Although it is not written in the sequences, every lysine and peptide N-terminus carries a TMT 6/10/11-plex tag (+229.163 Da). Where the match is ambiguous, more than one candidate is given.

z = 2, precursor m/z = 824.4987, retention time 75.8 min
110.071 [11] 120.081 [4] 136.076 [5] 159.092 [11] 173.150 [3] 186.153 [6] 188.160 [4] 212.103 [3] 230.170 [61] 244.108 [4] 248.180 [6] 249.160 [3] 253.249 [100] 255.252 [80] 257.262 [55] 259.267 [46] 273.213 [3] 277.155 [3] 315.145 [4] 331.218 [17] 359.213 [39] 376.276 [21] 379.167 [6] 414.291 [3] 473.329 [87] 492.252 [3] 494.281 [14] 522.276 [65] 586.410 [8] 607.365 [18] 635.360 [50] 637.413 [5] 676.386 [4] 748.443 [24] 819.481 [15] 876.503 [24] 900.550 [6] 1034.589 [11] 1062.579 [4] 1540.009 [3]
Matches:
1) EYIIAGWLPK, 99%
Mods: only the fixed ones
Intensity explained: 59%
Bonds covered: 9 of 9
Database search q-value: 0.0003
Residues the ladder does not order: none
Fragment ions:
110.071 [11][unassigned] 120.081 [4][unassigned] 136.076 [5][Y immonium] 159.092 [11][W immonium] 173.150 [3][unassigned] 186.153 [6][unassigned] 188.160 [4][unassigned] 212.103 [3][unassigned] 230.170 [61][tag ion] 244.108 [4][internal GW] 248.180 [6][unassigned] 249.160 [3][internal YI-CO] 253.249 [100][unassigned] 255.252 [80][unassigned] 257.262 [55][unassigned] 259.267 [46][unassigned] 273.213 [3][unassigned] 277.155 [3][internal YI] 315.145 [4][internal AGW] 331.218 [17][a1] 359.213 [39][b1] 376.276 [21][y1] 379.167 [6][unassigned] 414.291 [3][unassigned] 473.329 [87][y2] 492.252 [3][unassigned] 494.281 [14][a2] 522.276 [65][b2] 586.410 [8][y3] 607.365 [18][a3] 635.360 [50][b3] 637.413 [5][unassigned] 676.386 [4][unassigned] 748.443 [24][b4] 819.481 [15][b5] 876.503 [24][b6] 900.550 [6][y6] 1034.589 [11][a7] 1062.579 [4][b7] 1540.009 [3][unassigned]

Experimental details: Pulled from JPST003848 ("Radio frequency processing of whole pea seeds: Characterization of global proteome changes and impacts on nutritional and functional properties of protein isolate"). The sample analysed here came from Lathyrus oleraceus subsp. oleraceus. Conditions of this sample: material: seed protein isolate. Enzymatic digestion was performed using trypsin. Which instrument? Q Exactive.